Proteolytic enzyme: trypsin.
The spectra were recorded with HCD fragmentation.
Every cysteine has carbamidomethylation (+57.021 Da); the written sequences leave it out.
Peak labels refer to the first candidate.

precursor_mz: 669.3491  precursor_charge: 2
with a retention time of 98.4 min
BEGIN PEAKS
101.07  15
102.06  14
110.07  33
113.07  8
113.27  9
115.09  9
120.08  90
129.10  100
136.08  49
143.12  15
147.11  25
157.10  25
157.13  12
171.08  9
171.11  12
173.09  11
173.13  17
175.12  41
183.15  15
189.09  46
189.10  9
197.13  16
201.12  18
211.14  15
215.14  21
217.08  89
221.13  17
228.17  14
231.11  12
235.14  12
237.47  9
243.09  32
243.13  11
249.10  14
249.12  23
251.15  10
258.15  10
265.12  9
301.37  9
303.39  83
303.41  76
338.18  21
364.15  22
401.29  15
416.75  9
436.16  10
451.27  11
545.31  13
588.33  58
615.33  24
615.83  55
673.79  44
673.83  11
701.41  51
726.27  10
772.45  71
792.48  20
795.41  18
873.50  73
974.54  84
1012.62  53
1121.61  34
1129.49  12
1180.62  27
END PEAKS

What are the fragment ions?
175.12  y1 +R
338.18  y2 +Y
451.27  y3 +L
588.33  y4 +H
701.41  y5 +I
772.45  y6 +A
873.50  y7 +T
974.54  y8 +T
1121.61  y9 +F
217.08  b2 +SE
364.15  b3 +F
189.09  a2
173.09  TA internal
221.13  FT-CO internal
231.11  FT-H2O internal
249.12  FT internal
251.15  IH internal
102.06  imm(E)
110.07  imm(H)
120.08  imm(F)
136.08  imm(Y)

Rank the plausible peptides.
SEFTTAIHLYR 99%

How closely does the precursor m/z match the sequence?
Error in ppm: +4.6 (calculated m/z 669.3461).

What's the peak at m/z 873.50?
The ion y7 gives the peak at m/z 873.50; it corresponds to the last 7 residues (TAIHLYR), charge 1+.

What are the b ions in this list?
b2 and b3.